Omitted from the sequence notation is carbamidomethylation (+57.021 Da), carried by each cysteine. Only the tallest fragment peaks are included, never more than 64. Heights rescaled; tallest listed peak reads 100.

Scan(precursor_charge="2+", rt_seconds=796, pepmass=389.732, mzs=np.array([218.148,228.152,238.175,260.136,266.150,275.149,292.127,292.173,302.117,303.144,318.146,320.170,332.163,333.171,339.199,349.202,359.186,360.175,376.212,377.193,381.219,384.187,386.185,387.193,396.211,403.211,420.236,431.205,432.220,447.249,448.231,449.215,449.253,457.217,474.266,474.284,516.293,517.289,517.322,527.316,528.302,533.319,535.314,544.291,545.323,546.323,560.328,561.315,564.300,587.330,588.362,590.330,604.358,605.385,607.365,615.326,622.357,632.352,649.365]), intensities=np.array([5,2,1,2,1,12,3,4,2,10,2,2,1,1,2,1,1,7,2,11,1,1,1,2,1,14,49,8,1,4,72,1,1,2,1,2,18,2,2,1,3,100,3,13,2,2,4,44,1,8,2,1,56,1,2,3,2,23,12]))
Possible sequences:
1) RYGALAK, 0.99
PTMs: none; Calculated monoisotopic mass: 777.4497 Da; Bond coverage: 6 of 6; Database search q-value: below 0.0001; Organism: Caulobacter vibrioides; Precursor neutral mass: 777.449 Da
Labelled peaks: 218.148: y2; 622.357: y6; 320.170: b2; 377.193: b3; 448.231: b4; 561.315: b5; 632.352: b6; 303.144: b2-NH3; 359.186: b3-H2O; 431.205: b4-NH3; 544.291: b5-NH3; 615.326: b6-NH3; 349.202: a3; 420.236: a4; 533.319: a5; 604.358: a6; 381.219: precursor-NH3++; 292.127: int. YGA

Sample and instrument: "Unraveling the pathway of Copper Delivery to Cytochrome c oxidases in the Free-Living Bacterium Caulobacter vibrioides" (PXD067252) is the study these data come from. Organism(s): Caulobacter vibrioides NA1000. Conditions of this sample: strain: NA1000; material: whole cells. Protease used: trypsin. Data acquired on timsTOF Pro.